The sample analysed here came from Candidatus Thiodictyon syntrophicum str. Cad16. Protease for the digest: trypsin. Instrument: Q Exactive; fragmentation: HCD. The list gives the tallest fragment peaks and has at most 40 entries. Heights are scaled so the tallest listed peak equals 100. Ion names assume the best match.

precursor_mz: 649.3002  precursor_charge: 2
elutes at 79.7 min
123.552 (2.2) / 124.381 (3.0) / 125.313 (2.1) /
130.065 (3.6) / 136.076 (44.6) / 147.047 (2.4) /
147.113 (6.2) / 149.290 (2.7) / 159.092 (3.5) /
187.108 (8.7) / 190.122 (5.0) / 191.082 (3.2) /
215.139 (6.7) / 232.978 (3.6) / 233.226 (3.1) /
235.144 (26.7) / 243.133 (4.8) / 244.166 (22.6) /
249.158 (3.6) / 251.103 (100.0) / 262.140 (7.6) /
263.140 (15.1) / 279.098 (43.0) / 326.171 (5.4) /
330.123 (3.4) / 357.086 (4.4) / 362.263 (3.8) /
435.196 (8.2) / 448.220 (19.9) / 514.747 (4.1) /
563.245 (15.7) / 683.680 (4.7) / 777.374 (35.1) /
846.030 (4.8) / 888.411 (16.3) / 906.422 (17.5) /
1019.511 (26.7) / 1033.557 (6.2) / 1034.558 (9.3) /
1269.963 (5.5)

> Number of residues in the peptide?
The peptide is 10 residues long.

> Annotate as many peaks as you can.
147.113 [y1 +K] | 262.140 [y2 +D] | 448.220 [y3 +W] | 563.245 [y4 +D] | 777.374 [y6 +TL] | 906.422 [y7 +E] | 1019.511 [y8 +L] | 279.098 [b2 +DY] | 888.411 [y7-H2O] | 251.103 [a2] | 215.139 [internal TL] | 243.133 [internal LE] | 136.076 [imm Y] | 159.092 [imm W]

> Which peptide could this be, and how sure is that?
DYLETLDWDK 99%

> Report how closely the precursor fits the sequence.
Calc. m/z 649.3010, error -1.2 ppm.

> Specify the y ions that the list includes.
y1, y2, y3, y4, y6, y7 and y8.

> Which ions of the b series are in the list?
b2.

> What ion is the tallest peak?
m/z 251.103 represents a2, namely the first 2 residues (DY), charge 1+, minus CO.